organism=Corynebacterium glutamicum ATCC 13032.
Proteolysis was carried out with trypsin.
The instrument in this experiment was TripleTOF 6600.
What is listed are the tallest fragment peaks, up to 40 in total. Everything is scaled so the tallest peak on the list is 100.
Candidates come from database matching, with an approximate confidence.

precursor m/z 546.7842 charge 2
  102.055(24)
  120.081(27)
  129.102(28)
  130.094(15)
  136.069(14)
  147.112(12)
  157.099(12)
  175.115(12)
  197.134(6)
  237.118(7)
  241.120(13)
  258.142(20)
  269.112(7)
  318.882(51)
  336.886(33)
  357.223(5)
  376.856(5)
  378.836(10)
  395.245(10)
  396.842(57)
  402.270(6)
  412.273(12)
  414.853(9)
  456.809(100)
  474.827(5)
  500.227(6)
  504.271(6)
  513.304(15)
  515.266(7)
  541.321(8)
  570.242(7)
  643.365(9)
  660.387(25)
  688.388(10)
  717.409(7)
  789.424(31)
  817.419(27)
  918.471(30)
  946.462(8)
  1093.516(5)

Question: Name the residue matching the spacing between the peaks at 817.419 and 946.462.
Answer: The interval measures 129.043 and matches glutamate (E), residue mass 129.043.

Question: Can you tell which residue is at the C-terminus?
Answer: It is lysine (K).

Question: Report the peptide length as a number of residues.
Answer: The peptide has 9 residues.

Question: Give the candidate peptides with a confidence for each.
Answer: GVVREFEEK
Est. probability: 98%

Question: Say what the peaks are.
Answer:
102.055,imm. E
120.081,imm. F
129.102,a2
147.112,y1
157.099,b2
258.142,y2-H2O
395.245,b4-NH3
412.273,b4
660.387,a6
688.388,b6
789.424,a7
817.419,b7
918.471,y7-H2O
946.462,b8